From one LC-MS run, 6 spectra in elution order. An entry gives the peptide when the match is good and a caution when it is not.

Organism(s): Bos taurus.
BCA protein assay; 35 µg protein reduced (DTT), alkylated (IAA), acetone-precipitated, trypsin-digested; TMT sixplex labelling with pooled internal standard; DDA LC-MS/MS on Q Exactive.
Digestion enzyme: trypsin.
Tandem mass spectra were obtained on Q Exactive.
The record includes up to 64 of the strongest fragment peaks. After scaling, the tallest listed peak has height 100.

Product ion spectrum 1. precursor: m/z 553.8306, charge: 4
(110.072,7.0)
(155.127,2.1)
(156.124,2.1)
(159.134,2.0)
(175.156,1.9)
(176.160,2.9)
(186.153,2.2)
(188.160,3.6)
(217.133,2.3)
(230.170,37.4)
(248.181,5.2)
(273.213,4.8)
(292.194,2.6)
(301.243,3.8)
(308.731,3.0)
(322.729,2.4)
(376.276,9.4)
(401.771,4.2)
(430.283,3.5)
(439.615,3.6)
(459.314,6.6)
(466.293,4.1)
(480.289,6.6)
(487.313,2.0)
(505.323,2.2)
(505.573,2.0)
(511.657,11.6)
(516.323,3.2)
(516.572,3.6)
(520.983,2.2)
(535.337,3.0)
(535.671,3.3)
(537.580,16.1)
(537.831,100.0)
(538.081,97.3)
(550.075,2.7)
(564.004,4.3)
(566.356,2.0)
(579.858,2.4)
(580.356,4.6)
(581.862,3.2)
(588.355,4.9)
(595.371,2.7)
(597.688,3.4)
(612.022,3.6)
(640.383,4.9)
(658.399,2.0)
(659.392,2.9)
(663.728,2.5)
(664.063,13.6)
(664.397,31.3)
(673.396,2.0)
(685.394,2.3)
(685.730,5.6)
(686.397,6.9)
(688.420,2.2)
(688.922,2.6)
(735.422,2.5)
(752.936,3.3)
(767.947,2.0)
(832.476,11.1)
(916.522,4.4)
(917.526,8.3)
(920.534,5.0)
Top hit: [+229.1629]-GK[+229.1629]WEK[+229.1629]PFEM[+15.9949]K[+229.1629]
Reliability: 90%
Other candidates: nothing close
Mods: a TMT 6/10/11-plex tag on the N-terminus, a TMT 6/10/11-plex tag on K2, a TMT 6/10/11-plex tag on K5, oxidation on M9 and a TMT 6/10/11-plex tag on K10; Error: +1.6 ppm; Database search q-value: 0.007
Annotated peaks: 376.276: y1+ | 322.729: b2++ | 480.289: b4++ | 439.615: b5+++ | 520.983: b7+++ | 564.004: b8+++ | 459.314: y2-CH4SO+ | 588.355: y3-CH4SO+ | 735.422: y4-CH4SO+ | 832.476: y5-CH4SO+ | 537.831: parent-CH4SO++++ | 230.170: cleaved tag | 538.081: parent-CH4SO++++ M+1

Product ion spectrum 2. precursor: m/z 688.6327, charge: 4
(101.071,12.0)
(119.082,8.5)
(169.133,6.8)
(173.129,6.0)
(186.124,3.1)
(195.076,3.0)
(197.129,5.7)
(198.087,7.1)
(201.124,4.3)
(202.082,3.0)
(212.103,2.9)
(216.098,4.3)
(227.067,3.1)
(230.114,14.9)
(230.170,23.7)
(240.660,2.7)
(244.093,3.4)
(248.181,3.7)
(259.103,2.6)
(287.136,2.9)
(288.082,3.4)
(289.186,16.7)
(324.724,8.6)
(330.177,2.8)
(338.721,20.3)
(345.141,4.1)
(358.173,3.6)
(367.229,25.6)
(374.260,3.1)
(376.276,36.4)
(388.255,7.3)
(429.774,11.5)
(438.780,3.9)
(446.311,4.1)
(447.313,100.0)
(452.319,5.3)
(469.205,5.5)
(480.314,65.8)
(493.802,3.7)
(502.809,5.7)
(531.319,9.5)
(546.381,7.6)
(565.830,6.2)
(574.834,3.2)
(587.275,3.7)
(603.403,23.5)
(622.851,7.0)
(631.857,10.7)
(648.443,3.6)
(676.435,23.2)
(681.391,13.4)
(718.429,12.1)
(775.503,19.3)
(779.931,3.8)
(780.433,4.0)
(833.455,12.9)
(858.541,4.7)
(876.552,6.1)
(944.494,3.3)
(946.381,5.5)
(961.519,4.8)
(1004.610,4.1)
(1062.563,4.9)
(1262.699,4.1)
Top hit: [+229.1629]-HIPVVTQGSNVQSLTQDDGVAK[+229.1629]
Reliability: 99%
Other candidates: nothing close
Mods: a TMT 6/10/11-plex tag on the N-terminus and a TMT 6/10/11-plex tag on K22; Error: +1.8 ppm; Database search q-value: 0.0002
Annotated peaks: 376.276: y1+ | 447.313: y2+ | 546.381: y3+ | 603.403: y4+ | 718.429: y5+ | 833.455: y6+ | 961.519: y7+ | 1062.563: y8+ | 367.229: b1+ | 480.314: b2+ | 240.660: b2++ | 289.186: b3++ | 676.435: b4+ | 338.721: b4++ | 775.503: b5+ | 388.255: b5++ | 876.552: b6+ | 438.780: b6++ | 1004.610: b7+ | 502.809: b7++ | 531.319: b8++ | 574.834: b9++ | 1262.699: b10+ | 631.857: b10++ | 681.391: b11++ | 944.494: y7-NH3+ | 858.541: b6-H2O+ | 429.774: b6-H2O++ | 493.802: b7-H2O++ | 565.830: b9-H2O++ | 622.851: b10-H2O++ | 779.931: b13-H2O++ | 452.319: a2+ | 648.443: a4+ | 169.133: PV-CO internal | 173.129: VT-CO internal | 197.129: PV internal | 198.087: QS-H2O internal | 201.124: VT internal | 202.082: SN internal | 212.103: TQ-H2O internal | 216.098: QS internal | 230.114: TQ internal | 244.093: QD internal | 259.103: GSN internal | 287.136: TQG internal | 288.082: DDG internal | 345.141: TQD internal | 358.173: GSNV internal | 101.071: imm(Q) | 230.170: cleaved tag | 780.433: b13-H2O++ M+1

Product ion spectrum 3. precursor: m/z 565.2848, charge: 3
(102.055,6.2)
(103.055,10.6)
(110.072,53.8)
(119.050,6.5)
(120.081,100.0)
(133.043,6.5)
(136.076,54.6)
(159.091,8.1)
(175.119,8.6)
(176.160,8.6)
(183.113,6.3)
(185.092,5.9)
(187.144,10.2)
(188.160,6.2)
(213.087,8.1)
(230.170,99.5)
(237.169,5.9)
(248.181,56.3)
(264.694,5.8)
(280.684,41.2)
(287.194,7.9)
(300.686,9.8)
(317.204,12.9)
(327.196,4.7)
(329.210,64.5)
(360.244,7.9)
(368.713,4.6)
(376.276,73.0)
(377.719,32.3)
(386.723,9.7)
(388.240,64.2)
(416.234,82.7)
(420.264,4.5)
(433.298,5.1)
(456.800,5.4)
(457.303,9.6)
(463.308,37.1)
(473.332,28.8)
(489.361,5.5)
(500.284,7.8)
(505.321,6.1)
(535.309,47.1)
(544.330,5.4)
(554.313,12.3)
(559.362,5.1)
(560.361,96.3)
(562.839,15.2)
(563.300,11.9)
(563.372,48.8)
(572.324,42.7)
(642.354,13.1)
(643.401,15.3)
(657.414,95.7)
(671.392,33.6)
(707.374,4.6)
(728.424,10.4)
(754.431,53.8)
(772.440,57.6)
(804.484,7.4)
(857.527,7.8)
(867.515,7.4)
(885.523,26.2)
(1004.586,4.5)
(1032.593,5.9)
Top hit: unidentified

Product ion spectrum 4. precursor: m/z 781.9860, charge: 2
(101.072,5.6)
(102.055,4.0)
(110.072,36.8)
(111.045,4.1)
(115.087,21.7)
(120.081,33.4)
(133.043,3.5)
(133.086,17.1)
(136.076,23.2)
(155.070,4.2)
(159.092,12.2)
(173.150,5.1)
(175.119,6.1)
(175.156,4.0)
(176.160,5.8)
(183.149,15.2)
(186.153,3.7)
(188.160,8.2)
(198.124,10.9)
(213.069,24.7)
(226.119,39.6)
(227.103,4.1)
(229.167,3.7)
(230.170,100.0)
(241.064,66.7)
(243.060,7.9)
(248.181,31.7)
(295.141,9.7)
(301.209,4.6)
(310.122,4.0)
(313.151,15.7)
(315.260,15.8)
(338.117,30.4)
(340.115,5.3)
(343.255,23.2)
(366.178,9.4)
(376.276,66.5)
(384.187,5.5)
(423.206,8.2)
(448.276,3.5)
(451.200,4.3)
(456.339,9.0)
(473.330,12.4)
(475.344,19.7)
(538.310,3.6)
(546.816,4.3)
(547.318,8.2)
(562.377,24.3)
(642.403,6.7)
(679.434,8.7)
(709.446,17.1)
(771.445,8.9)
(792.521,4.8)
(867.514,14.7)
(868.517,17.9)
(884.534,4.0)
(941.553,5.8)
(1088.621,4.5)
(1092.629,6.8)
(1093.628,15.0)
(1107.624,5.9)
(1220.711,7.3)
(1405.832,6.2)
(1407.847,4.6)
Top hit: [+229.1629]-ILGEELGFVK[+229.1629]
Reliability: 99%
Other candidates: nothing close
Mods: a TMT 6/10/11-plex tag on the N-terminus and a TMT 6/10/11-plex tag on K10; Error: +5.7 ppm; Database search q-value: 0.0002
Annotated peaks: 376.276: y1+ | 475.344: y2+ | 679.434: y4+ | 792.521: y5+ | 1107.624: y8+ | 1220.711: y9+ | 343.255: b1+ | 456.339: b2+ | 642.403: b4+ | 771.445: b5+ | 884.534: b6+ | 941.553: b7+ | 1088.621: b8+ | 315.260: a1+ | 102.055: imm(E) | 120.081: imm(F) | 230.170: cleaved tag

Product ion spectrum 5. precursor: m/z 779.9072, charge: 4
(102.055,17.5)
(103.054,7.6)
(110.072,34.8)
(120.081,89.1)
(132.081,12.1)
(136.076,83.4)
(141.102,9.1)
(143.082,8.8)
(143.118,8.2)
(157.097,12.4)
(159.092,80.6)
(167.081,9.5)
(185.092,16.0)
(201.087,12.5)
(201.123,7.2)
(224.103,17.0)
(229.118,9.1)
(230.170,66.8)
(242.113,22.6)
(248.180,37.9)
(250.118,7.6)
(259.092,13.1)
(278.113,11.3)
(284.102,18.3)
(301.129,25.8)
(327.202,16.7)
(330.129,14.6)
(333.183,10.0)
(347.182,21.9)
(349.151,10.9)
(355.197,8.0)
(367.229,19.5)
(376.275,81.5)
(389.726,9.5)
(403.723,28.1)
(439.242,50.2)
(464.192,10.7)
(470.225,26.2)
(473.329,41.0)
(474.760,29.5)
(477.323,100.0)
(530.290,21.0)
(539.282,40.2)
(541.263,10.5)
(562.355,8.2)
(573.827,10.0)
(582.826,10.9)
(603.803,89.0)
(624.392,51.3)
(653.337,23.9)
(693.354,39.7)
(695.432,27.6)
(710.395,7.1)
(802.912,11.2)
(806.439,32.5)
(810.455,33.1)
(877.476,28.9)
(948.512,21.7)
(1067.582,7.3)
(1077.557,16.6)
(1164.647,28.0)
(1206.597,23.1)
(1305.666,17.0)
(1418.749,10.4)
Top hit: [+229.1629]-HYYIAAEEVIWNYAPSGIDAFTK[+229.1629]
Reliability: 99%
Other candidates: nothing close
Mods: a TMT 6/10/11-plex tag on the N-terminus and a TMT 6/10/11-plex tag on K23; Error: -2.0 ppm; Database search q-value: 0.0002
Annotated peaks: 376.275: y1+ | 477.323: y2+ | 624.392: y3+ | 695.432: y4+ | 810.455: y5+ | 1164.647: y9+ | 582.826: y9++ | 367.229: b1+ | 530.290: b2+ | 693.354: b3+ | 347.182: b3++ | 806.439: b4+ | 403.723: b4++ | 877.476: b5+ | 439.242: b5++ | 948.512: b6+ | 474.760: b6++ | 1077.557: b7+ | 539.282: b7++ | 1206.597: b8+ | 603.803: b8++ | 1305.666: b9+ | 653.337: b9++ | 1418.749: b10+ | 802.912: b11++ | 143.082: AA internal | 157.097: PS-CO internal | 167.081: PS-H2O internal | 185.092: PS internal | 201.087: AE internal | 201.123: EV-CO internal | 224.103: PSG-H2O internal | 229.118: EV internal | 242.113: PSG internal | 250.118: NY-CO internal | 259.092: EE internal | 278.113: NY internal | 301.129: WN internal | 330.129: AEE internal | 349.151: NYA internal | 355.197: PSGI internal | 464.192: WNY internal | 470.225: PSGID internal | 541.263: PSGIDA internal | 102.055: imm(E) | 110.072: imm(H) | 120.081: imm(F) | 136.076: imm(Y) | 159.092: imm(W) | 230.170: cleaved tag

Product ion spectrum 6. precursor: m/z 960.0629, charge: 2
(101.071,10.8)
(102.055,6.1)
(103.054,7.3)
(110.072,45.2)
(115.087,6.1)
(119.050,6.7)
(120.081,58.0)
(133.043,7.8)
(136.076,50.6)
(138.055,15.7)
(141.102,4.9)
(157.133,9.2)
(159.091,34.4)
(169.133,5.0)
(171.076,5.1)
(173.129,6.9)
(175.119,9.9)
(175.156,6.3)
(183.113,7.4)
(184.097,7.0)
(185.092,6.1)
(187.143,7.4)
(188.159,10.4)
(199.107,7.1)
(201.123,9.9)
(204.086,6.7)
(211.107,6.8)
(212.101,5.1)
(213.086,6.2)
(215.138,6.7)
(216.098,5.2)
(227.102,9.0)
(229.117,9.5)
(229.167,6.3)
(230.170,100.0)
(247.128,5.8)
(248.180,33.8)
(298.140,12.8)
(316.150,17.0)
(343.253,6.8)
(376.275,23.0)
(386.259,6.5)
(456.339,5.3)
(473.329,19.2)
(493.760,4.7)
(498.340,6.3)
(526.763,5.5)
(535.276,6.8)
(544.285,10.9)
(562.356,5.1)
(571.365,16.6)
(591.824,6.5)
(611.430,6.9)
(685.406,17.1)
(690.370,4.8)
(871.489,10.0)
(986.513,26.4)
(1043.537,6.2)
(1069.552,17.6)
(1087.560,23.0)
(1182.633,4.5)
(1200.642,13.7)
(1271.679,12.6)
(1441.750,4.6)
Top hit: no confident match